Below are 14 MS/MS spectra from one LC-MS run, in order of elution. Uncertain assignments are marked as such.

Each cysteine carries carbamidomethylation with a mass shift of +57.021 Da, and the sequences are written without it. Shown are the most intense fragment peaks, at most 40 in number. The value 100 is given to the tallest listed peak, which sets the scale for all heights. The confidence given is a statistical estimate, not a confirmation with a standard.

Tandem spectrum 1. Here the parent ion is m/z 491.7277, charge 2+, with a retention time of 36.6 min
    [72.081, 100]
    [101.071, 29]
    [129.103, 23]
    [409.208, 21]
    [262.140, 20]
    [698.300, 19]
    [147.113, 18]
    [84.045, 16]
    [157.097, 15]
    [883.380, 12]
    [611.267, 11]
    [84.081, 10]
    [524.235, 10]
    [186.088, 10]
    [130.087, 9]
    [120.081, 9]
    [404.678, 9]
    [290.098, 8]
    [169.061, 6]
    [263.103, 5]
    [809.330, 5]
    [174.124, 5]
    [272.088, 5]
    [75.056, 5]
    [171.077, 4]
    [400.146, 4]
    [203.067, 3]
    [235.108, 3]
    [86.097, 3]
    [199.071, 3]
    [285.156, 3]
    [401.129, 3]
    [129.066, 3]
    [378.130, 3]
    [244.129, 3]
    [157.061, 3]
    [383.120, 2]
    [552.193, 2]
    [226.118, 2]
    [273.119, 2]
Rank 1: VGQSSDFDK
Est. probability: 0.99
Elemental formula: C41H63N11O17 | Error: +0.5 ppm | Share of listed intensity explained: 90% | Bond coverage: 8 of 8 | Order not shown by the fragments: none
Assigned peaks: 72.081 -> V immonium | 84.045 -> Q-NH3 immonium | 84.081 -> K-NH3 immonium | 101.071 -> Q immonium | 120.081 -> F immonium | 129.103 -> a2 | 130.087 -> y1-NH3 | 147.113 -> y1 | 157.097 -> b2 | 186.088 -> internal GQ | 203.067 -> internal SD | 235.108 -> internal DF-CO | 244.129 -> y2-H2O | 262.140 -> y2 | 263.103 -> internal DF | 272.088 -> internal SSD-H2O | 273.119 -> internal GQS | 285.156 -> b3 | 290.098 -> internal SSD | 378.130 -> internal DFD | 404.678 -> y7-H2O++ | 409.208 -> y3 | 524.235 -> y4 | 611.267 -> y5 | 698.300 -> y6 | 809.330 -> y7-NH3 | 883.380 -> y8

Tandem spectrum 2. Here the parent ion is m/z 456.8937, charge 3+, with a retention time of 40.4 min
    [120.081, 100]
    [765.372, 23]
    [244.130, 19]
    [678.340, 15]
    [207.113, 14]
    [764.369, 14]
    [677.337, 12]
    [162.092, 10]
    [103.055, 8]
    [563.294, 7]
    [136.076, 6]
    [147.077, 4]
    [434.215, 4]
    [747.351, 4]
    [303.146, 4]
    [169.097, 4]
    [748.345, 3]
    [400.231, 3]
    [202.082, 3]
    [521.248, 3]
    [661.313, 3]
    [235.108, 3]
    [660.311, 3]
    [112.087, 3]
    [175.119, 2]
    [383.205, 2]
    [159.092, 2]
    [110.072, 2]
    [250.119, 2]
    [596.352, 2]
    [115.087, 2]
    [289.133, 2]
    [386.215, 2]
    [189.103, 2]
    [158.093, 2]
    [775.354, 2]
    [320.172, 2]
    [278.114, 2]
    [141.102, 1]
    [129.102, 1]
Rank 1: HTYQNEPLPNR
Est. probability: 0.60
Lower-ranked matches: other (prob. 0.40)
Assigned peaks: 110.072 -> H immonium | 112.087 -> R-NH3 immonium | 136.076 -> Y immonium | 158.093 -> y1-NH3 | 175.119 -> y1 | 386.215 -> y3 | 596.352 -> y5

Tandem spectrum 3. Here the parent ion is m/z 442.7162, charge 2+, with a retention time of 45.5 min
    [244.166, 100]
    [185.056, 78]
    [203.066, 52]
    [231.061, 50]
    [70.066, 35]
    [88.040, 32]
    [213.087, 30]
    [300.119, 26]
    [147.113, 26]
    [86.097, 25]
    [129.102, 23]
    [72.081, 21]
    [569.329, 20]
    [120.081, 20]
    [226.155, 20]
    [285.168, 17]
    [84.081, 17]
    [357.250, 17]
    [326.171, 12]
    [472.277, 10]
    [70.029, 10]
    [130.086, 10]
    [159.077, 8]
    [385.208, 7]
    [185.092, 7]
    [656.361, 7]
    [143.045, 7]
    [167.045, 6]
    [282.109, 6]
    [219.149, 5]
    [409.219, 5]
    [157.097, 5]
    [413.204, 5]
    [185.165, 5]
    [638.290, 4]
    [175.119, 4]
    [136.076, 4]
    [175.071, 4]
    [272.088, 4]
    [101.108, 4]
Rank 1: VFNDYAR
Est. probability: 0.90
Elemental formula: C40H57N11O12 | Error: -1.1 ppm | Share of listed intensity explained: 13% | Bond coverage: 3 of 6 | Order not shown by the fragments: V1-F2, N3-D4, Y5-A6
Assigned peaks: 72.081 -> V immonium | 88.040 -> D immonium | 120.081 -> F immonium | 136.076 -> Y immonium | 175.119 -> y1 | 219.149 -> a2 | 409.219 -> y3 | 638.290 -> y5
Further peaks fit a co-eluting peptide: DDSPDLPK, 2+, precursor 443.71. Ions: 147.113 -> y1 | 231.061 -> b2 | 244.166 -> y2 | 357.250 -> y3 | 472.277 -> y4 | 569.329 -> y5 | 656.361 -> y6

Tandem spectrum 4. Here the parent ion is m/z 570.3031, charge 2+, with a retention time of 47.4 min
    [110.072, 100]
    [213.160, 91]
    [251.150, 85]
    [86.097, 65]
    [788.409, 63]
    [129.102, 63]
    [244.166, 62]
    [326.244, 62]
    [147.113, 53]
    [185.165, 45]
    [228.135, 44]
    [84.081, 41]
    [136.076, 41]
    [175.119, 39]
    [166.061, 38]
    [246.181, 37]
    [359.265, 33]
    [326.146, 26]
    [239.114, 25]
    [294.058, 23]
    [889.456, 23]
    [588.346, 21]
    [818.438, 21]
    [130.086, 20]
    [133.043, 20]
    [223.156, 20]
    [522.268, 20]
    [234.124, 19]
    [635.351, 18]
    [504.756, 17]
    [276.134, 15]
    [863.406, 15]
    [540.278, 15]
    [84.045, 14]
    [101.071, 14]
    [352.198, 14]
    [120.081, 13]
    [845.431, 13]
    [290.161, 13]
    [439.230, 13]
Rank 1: IHTPSQMGIR
Est. probability: 0.90
Elemental formula: C48H82N16O14S | Error: -0.1 ppm | Share of listed intensity explained: 33% | Bond coverage: 3 of 9 | Order not shown by the fragments: I1-H2, P4-I9
Assigned peaks: 84.045 -> Q-NH3 immonium | 86.097 -> L/I immonium | 101.071 -> Q immonium | 110.072 -> H immonium | 175.119 -> y1 | 223.156 -> a2 | 251.150 -> b2 | 352.198 -> b3 | 504.756 -> y9-H2O++ | 788.409 -> y7 | 889.456 -> y8

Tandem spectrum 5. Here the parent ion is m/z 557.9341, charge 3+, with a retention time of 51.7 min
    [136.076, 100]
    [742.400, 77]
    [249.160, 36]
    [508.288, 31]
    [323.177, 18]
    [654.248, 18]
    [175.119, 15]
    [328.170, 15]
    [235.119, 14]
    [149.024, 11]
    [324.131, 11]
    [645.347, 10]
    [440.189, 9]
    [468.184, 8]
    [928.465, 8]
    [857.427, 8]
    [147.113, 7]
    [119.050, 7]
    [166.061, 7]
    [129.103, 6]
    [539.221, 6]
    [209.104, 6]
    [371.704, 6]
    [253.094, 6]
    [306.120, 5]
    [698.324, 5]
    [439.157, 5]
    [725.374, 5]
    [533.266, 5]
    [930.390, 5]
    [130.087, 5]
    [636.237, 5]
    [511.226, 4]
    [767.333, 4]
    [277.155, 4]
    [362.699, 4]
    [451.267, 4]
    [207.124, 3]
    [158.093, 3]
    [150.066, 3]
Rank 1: YLGGTDHADPHGYLR
Est. probability: 0.99
Elemental formula: C74H106N22O23 | Error: +0.2 ppm | Share of listed intensity explained: 76% | Bond coverage: 9 of 14 | Order not shown by the fragments: Y1-L2, G3-D6, Y13-L14
Assigned peaks: 136.076 -> Y immonium | 158.093 -> y1-NH3 | 175.119 -> y1 | 207.124 -> internal PH-CO | 209.104 -> internal HA | 235.119 -> internal PH | 249.160 -> a2 | 253.094 -> internal DH | 277.155 -> b2 | 323.177 -> y5++ | 324.131 -> internal DHA | 371.704 -> y6++ | 439.157 -> internal DHAD | 451.267 -> y3 | 508.288 -> y4 | 533.266 -> y9++ | 645.347 -> y5 | 698.324 -> y13++ | 725.374 -> y6-NH3 | 742.400 -> y6 | 857.427 -> y7 | 928.465 -> y8 | 930.390 -> b9

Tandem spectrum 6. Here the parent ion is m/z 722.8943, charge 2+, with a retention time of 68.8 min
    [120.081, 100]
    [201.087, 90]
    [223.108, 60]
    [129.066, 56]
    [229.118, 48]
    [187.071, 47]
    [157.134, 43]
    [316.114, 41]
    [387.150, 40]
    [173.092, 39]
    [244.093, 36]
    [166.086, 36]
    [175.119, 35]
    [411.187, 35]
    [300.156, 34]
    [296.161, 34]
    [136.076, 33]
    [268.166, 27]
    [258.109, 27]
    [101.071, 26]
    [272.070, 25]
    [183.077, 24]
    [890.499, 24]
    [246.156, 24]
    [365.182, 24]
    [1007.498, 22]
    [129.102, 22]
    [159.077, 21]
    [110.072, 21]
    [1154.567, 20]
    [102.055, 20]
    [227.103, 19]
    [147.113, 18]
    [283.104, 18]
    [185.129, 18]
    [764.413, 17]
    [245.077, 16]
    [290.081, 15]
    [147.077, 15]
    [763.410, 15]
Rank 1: AIQGNAPLLEQYK
Est. probability: 0.90
Elemental formula: C65H105N17O20 | Error: +1.3 ppm | Share of listed intensity explained: 18% | Bond coverage: 3 of 12 | Order not shown by the fragments: A1-I2, Q3-A6, P7-Y12
Assigned peaks: 101.071 -> Q immonium | 102.055 -> E immonium | 129.102 -> y1-H2O | 136.076 -> Y immonium | 147.113 -> y1 | 157.134 -> a2 | 185.129 -> b2 | 296.161 -> b3-NH3 | 890.499 -> y7

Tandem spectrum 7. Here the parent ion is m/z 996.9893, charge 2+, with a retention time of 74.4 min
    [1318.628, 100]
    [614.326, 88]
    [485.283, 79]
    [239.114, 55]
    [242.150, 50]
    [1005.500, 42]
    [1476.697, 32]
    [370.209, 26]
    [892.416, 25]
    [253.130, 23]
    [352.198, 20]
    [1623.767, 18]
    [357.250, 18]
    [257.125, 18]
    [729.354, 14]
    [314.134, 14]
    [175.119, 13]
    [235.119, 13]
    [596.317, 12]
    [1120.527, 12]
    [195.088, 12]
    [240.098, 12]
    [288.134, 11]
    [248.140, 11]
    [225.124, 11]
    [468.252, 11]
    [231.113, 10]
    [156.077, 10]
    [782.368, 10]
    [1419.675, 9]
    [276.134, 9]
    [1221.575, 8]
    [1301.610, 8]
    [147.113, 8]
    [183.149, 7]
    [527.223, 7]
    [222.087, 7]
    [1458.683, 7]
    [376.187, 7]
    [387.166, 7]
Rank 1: IQQFGTPTDIYDEPVNR
Est. probability: 0.99
Elemental formula: C88H133N23O30 | Error: +2.6 ppm | Share of listed intensity explained: 75% | Bond coverage: 13 of 16 | Order not shown by the fragments: I1-Q2, P14-N16
Assigned peaks: 175.119 -> y1 | 225.124 -> b2-NH3 | 242.150 -> b2 | 248.140 -> internal QF-CO | 257.125 -> internal QQ | 276.134 -> internal QF | 314.134 -> internal PTD | 352.198 -> b3-H2O | 370.209 -> b3 | 468.252 -> y4-NH3 | 485.283 -> y4 | 596.317 -> y5-H2O | 614.326 -> y5 | 729.354 -> y6 | 892.416 -> y7 | 1005.500 -> y8 | 1120.527 -> y9 | 1221.575 -> y10 | 1301.610 -> y11-NH3 | 1318.628 -> y11 | 1419.675 -> y12 | 1458.683 -> y13-H2O | 1476.697 -> y13 | 1623.767 -> y14

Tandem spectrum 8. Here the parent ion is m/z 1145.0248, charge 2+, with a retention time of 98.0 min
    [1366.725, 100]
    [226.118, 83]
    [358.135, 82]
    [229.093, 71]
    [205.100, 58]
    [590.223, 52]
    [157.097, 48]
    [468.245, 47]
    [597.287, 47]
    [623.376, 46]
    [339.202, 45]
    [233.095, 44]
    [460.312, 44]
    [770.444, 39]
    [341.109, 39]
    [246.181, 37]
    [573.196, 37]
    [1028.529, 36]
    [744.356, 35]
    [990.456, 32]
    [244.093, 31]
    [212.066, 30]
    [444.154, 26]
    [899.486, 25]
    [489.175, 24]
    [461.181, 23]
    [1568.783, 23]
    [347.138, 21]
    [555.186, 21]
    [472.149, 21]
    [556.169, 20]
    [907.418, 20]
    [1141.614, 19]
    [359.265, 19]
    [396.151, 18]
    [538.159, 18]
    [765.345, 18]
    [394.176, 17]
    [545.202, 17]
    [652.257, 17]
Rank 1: TMNNEMSDPQIEEFYTIVK
Est. probability: 0.99
Elemental formula: C99H153N23O35S2 | Error: +0.4 ppm | Share of listed intensity explained: 77% | Bond coverage: 14 of 18 | Order not shown by the fragments: T1-M2, S7-D8, P9-Q10, V18-K19
Assigned peaks: 205.100 -> a2 | 226.118 -> internal PQ | 229.093 -> internal NN | 233.095 -> b2 | 244.093 -> internal NE | 246.181 -> y2 | 339.202 -> internal PQI | 347.138 -> b3 | 358.135 -> internal NNE | 359.265 -> y3 | 444.154 -> b4-NH3 | 460.312 -> y4 | 461.181 -> b4 | 468.245 -> internal PQIE | 489.175 -> internal MNNE | 573.196 -> b5-NH3 | 590.223 -> b5 | 597.287 -> internal PQIEE | 623.376 -> y5 | 744.356 -> internal PQIEEF | 770.444 -> y6 | 899.486 -> y7 | 1028.529 -> y8 | 1141.614 -> y9 | 1366.725 -> y11 | 1568.783 -> y13

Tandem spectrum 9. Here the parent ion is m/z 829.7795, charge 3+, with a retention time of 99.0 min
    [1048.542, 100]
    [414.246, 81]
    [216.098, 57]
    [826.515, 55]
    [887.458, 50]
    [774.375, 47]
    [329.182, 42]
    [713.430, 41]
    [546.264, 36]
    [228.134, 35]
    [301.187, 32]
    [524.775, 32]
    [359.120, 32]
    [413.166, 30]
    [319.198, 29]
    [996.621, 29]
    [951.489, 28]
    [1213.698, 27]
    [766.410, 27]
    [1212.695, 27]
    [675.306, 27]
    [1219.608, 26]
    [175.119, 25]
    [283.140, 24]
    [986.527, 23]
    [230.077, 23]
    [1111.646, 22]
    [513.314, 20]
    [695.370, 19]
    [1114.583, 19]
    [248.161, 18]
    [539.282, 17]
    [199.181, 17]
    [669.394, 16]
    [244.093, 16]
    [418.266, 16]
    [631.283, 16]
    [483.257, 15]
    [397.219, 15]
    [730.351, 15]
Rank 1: SGAIINLSSVVGAVGNPGQANYVATK
Est. probability: 0.90
Elemental formula: C108H179N31O36 | Error: +1.5 ppm | Share of listed intensity explained: 44% | Bond coverage: 11 of 25 | Order not shown by the fragments: S1-A3, I5-L7, S8-V14, G15-N16, G18-Q19, N21-Y22, T25-K26
Assigned peaks: 216.098 -> b3 | 228.134 -> internal VGA | 248.161 -> y2 | 283.140 -> internal PGQ | 301.187 -> y3-H2O | 319.198 -> y3 | 329.182 -> b4 | 418.266 -> y4 | 524.775 -> y10++ | 539.282 -> b6-NH3 | 631.283 -> internal PGQANY | 669.394 -> b7 | 695.370 -> y6 | 766.410 -> y7 | 951.489 -> y9 | 1048.542 -> y10 | 1219.608 -> y12

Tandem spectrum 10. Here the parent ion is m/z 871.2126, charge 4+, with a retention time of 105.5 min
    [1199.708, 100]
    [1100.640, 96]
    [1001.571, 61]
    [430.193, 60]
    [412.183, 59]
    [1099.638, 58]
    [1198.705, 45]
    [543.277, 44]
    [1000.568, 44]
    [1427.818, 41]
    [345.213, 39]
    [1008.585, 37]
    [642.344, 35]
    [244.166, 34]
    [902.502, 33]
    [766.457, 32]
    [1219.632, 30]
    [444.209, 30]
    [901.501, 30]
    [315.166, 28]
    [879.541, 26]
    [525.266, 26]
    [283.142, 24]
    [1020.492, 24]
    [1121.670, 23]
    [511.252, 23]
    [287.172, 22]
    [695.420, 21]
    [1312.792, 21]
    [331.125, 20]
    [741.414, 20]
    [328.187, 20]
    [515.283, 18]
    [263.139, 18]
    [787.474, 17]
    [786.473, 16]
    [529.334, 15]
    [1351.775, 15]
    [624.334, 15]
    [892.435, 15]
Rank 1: FALPNAEVMIHQPLGGAQGQATEIEIAANHILK
Est. probability: 0.60
Lower-ranked matches: other (prob. 0.40)
Assigned peaks: 695.420 -> y6 | 766.457 -> y7 | 879.541 -> y8 | 1008.585 -> y9 | 1121.670 -> y10

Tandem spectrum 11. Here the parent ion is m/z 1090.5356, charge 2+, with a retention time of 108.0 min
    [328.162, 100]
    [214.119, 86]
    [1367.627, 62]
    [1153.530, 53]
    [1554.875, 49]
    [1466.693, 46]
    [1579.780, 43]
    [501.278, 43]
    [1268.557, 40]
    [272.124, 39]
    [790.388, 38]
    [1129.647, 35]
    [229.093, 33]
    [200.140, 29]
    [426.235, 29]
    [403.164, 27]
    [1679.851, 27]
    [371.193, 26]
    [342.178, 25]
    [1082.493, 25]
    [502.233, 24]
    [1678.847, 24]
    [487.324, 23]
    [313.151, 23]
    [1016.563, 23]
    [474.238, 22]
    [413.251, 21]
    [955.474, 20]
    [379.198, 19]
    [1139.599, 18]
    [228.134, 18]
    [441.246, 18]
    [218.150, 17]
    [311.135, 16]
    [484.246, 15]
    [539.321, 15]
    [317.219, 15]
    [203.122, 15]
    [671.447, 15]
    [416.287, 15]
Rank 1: MVDGVVLVVDAYEGTMPQTR
Est. probability: 0.99
Elemental formula: C94H154N24O31S2 | Error: -4.0 ppm | Share of listed intensity explained: 45% | Bond coverage: 10 of 19 | Order not shown by the fragments: M1-G4, Y12-E13, G14-M16, P17-R20
Assigned peaks: 203.122 -> a2 | 272.124 -> internal VDG | 371.193 -> internal VDGV | 403.164 -> b4 | 474.238 -> a5 | 501.278 -> y4 | 502.233 -> b5 | 790.388 -> y7 | 1082.493 -> y9 | 1153.530 -> y10 | 1268.557 -> y11 | 1367.627 -> y12 | 1466.693 -> y13 | 1579.780 -> y14 | 1678.847 -> y15 | 1679.851 -> y15 M+1

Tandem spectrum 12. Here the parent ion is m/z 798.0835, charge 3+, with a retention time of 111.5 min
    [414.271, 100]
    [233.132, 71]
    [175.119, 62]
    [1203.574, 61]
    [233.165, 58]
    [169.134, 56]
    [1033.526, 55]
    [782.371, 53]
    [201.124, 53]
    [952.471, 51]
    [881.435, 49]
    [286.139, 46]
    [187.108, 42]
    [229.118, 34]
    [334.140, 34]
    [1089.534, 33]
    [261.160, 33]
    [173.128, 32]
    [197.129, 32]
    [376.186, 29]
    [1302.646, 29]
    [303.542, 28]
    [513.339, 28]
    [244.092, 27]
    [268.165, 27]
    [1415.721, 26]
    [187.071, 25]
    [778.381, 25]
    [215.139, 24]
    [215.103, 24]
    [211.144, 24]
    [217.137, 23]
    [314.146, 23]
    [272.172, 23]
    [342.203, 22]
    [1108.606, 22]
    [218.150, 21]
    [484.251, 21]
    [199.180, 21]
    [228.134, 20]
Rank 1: EGFLLAQDISSYSLTIVAHEAK
Est. probability: 0.60
Lower-ranked matches: other (prob. 0.40)
Assigned peaks: 187.071 -> b2 | 201.124 -> y2-NH3 | 218.150 -> y2 | 334.140 -> b3 | 484.251 -> y4

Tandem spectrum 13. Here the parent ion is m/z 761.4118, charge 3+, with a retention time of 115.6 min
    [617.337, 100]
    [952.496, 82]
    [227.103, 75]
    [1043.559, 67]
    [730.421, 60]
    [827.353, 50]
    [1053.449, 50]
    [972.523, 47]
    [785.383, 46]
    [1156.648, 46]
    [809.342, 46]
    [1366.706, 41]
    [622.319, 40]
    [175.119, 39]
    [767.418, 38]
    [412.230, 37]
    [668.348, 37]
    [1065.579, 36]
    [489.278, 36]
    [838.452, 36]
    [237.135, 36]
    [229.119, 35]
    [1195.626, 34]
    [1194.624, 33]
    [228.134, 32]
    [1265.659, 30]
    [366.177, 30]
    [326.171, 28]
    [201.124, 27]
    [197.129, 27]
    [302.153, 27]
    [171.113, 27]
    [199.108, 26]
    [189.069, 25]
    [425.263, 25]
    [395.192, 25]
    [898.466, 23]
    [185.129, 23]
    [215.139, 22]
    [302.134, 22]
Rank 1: LDIPPEALNYIANQIQSNIR
Est. probability: 0.90
Elemental formula: C101H164N28O32 | Error: +3.0 ppm | Share of listed intensity explained: 35% | Bond coverage: 8 of 19 | Order not shown by the fragments: L1-D2, I3-Y10, N13-Q14, S17-I19
Assigned peaks: 175.119 -> y1 | 201.124 -> a2 | 229.119 -> b2 | 326.171 -> internal DIP | 395.192 -> internal PPEA | 489.278 -> y4 | 617.337 -> y5 | 622.319 -> internal PPEALN | 730.421 -> y6 | 972.523 -> y8 | 1043.559 -> y9 | 1156.648 -> y10
Further peaks fit a co-eluting peptide: VHETDTGSPEVQIAVLTAEINAVNEHLR, 4+, precursor 761.40. Ions: 237.135 -> b2 | 366.177 -> b3 | 425.263 -> y3 | 668.348 -> y5 | 767.418 -> y6 | 827.353 -> b8 | 838.452 -> y7 | 952.496 -> y8 | 1053.449 -> b10 | 1065.579 -> y9 | 1194.624 -> y10 | 1265.659 -> y11 | 1366.706 -> y12

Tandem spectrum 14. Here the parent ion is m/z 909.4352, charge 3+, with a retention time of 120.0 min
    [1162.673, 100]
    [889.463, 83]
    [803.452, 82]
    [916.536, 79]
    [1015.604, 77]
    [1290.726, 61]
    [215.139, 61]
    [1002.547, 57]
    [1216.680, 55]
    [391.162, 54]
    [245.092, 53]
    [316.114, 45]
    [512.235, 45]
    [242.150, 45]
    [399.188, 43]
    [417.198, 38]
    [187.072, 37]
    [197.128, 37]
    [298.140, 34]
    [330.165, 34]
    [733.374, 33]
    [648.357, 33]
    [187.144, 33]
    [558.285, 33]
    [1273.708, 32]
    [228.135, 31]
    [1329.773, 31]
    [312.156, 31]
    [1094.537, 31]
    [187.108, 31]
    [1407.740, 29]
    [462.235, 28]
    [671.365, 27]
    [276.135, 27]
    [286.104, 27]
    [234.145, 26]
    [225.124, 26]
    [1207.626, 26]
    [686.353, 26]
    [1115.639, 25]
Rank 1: DAEITIYADGSDESDAIQAISDVLSK
Est. probability: 0.60
Lower-ranked matches: other (prob. 0.40)
Assigned peaks: 187.072 -> b2 | 215.139 -> y4-NH3++ | 234.145 -> y2 | 316.114 -> b3 | 512.235 -> b5-H2O | 648.357 -> y6
Further peaks fit a co-eluting peptide: FGADVITILGVAEDASIK, 2+, precursor 910.00. Ions: 276.135 -> b3 | 391.162 -> b4 | 733.374 -> y7 | 889.463 -> y9 | 1002.547 -> y10 | 1216.680 -> y12

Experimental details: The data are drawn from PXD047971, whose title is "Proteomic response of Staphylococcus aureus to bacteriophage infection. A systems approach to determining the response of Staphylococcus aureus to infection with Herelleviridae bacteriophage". Source species: Staphylococcus aureus. Sample conditions: strain: SA191REV (sequence type 239); material: cells; medium: LB. Enzyme: trypsin. Spectra were acquired on Q Exactive HF.